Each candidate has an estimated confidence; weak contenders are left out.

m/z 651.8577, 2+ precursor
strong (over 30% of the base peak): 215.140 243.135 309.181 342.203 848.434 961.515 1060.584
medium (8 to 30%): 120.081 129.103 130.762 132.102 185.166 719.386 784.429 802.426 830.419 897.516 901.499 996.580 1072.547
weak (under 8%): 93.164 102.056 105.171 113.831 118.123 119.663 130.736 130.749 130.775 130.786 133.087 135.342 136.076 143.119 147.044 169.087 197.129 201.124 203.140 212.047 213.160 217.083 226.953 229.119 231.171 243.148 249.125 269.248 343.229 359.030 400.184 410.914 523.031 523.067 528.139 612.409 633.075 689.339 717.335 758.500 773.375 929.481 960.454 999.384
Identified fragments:
- immonium E, 102.056
- y(1), 132.102
- int. EV-CO, 201.124
- y(2)-H2O, 213.160
- a(2), 215.140
- int. EV, 229.119
- y(2), 231.171
- b(2), 243.135
- b(3), 342.203
- y(6), 719.386
- y(7)-CH4SO, 784.429
- y(7)-H2O, 830.419
- y(7), 848.434
- y(8)-CH4SO, 897.516
- y(8), 961.515
- y(9)-CH4SO, 996.580
- y(9), 1060.584
- b(9), 1072.547
Peptide matches: {"IEVIENRM(+15.99)AVL": "99%"}
Elemental formula: C56H99N15O18S
Theoretical neutral mass: 1301.7013 Da
Precursor mass error: -0.4 ppm
Explained intensity: 61%
Bonds covered: 6 of 10
From protein: Nuclear autoantigenic sperm protein (NASP, P49321)
Neutral mass: 1301.701 Da
Residues whose order the peaks leave open: I1-E2, N6-A9

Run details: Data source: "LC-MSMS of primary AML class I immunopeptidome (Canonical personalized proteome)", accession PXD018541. Derived from Homo sapiens. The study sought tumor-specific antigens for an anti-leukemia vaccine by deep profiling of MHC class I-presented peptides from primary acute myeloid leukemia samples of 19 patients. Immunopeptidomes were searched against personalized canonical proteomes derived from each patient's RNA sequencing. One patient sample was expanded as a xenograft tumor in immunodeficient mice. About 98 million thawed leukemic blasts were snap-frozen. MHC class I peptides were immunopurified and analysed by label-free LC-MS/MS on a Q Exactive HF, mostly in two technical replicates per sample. The sample: material: leukemic blasts; clinical group: acute myeloid leukemia; extract: MHC class I peptides. Take into account that no protease digestion was applied to these peptides. MS instrument: Q Exactive HF.